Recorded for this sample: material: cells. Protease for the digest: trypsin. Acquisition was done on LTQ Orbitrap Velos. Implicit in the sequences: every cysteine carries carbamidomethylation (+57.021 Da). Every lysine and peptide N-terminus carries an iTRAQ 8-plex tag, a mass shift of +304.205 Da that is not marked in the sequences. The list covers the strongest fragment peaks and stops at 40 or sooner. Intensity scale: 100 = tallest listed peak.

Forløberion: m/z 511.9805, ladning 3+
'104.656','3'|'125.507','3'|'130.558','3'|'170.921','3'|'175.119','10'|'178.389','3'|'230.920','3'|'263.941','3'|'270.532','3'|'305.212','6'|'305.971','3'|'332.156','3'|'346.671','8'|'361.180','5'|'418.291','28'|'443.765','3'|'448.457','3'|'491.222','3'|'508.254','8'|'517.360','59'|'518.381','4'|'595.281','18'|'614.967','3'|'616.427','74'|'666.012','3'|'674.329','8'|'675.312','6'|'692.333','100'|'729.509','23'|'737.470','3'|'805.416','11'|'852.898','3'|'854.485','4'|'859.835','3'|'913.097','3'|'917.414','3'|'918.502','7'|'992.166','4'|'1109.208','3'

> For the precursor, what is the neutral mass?
Subtract 1.00728 from the m/z and multiply the result by 3: 1532.920 Da.

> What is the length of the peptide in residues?
Length: 11 residues.

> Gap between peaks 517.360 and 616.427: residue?
The peaks are 99.067 apart, matching valine (V) with residue mass 99.068.

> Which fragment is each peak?
692.333 (y_6), 616.427 (b_3), 517.360 (b_2), 418.291 (b_1), 729.509 (b_4), 595.281 (y_5), 805.416 (y_7), 175.119 (y_1), 346.671 (y_6 2+), 508.254 (y_4), 674.329 (y_6-H2O), 918.502 (y_8), 675.312 (y_6-NH3), 305.212 (tag ion), 361.180 (y_3), 332.156 (int(PSF)), 491.222 (y_4-NH3)

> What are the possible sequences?
IVVIIPSFGER
How sure: 99%
Could also be: none found

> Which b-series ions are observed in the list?
b1, b2, b3 and b4.

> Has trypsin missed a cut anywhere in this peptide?
No.

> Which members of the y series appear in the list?
y1, y3, y4, y5, y6, y7 and y8.